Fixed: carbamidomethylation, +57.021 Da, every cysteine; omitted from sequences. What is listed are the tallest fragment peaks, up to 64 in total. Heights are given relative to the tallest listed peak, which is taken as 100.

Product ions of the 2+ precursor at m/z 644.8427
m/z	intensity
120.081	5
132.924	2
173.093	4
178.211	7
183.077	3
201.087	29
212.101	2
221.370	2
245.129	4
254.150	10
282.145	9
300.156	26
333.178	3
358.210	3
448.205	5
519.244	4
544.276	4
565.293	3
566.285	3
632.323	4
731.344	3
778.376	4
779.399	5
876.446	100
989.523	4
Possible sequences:
1) EAVIPFLADADK: very high
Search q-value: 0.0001 | Protein's organism: Trichoplusia ni | Order not shown by the fragments: E1-A2, A10-K12
Labelled peaks: {"120.081": "imm(F)", "173.093": "a2", "183.077": "b2-18", "201.087": "b2", "245.129": "PF internal", "282.145": "b3-18", "300.156": "b3", "333.178": "y3", "358.210": "IPF internal", "448.205": "y4", "519.244": "y5", "544.276": "PFLAD internal", "632.323": "y6", "779.399": "y7", "876.446": "y8", "989.523": "y9"}

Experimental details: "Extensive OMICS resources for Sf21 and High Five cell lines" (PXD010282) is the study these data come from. The study covers Spodoptera frugiperda and Trichoplusia ni. Recorded for this sample: strain: High Five; material: cells; extract: tryptic peptides, high pH reversed-phase prefractionated; method: MaxQuant Andromeda peak list, HCD FTMS. Protease: trypsin. Multiply charged fragments may be listed at their singly charged m/z, since the data were charge-deconvoluted.